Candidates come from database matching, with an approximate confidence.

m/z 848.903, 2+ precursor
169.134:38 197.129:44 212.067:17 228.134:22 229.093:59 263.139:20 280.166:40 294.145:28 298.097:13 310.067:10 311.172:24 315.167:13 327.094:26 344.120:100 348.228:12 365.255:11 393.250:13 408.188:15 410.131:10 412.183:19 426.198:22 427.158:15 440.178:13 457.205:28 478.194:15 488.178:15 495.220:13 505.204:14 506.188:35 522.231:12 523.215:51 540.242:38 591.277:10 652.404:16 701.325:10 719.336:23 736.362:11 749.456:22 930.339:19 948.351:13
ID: HC[Carbamidomethyl]EDFTGTPPPVNLL - low
Ions assigned:
298.10: b2
652.40: y6
749.46: y7
930.34: b8-H2O
948.35: b8

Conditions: Sample: Caenorhabditis elegans. Recorded for this sample: strain: syp-4::ha(ie29); gfp::cosa-1(meIs8); genotype: HA-tagged SYP-4, GFP-tagged COSA-1; material: meiotic nuclei from germline; time: young adult (48 hours after L1); medium: peptone-enriched nematode growth medium with E. coli OP50; treatment: bait: anti-HA antibody (SYP-4::HA); extract: anti-HA immunoprecipitation, in-gel digestion. enzyme=chymotrypsin.